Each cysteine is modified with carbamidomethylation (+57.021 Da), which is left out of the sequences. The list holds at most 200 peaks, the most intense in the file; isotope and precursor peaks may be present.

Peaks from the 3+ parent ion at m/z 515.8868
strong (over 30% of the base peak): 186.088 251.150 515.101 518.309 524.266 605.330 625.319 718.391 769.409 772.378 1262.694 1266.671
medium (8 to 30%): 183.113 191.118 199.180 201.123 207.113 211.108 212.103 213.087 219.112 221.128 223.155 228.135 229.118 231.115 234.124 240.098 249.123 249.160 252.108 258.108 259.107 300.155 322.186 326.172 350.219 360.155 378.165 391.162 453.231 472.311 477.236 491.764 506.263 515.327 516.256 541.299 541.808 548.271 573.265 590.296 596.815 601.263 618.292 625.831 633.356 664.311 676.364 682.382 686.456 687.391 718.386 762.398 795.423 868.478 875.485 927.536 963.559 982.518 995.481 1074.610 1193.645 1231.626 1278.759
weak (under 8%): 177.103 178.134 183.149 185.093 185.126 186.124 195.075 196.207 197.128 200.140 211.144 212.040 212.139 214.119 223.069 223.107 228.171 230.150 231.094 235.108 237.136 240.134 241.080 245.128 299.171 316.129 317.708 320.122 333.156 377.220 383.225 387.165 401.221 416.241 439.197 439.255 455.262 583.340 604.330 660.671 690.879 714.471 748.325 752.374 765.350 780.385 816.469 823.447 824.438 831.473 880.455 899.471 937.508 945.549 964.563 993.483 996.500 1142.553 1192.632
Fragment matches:
ion	m/z
y2+	322.186
b2+	229.118
b2-H2O+	211.108
a2+	201.123
Proposed peptide: EVCFACVDGGEFR
Match confidence: 0.60
Neutral mass: 1544.639 Da

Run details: Species sampled: Nematostella vectensis. Digestion: trypsin. Mass spectrometer: Q Exactive. Processing: isotope clusters collapsed and converted to charge 1; other peaks left as measured.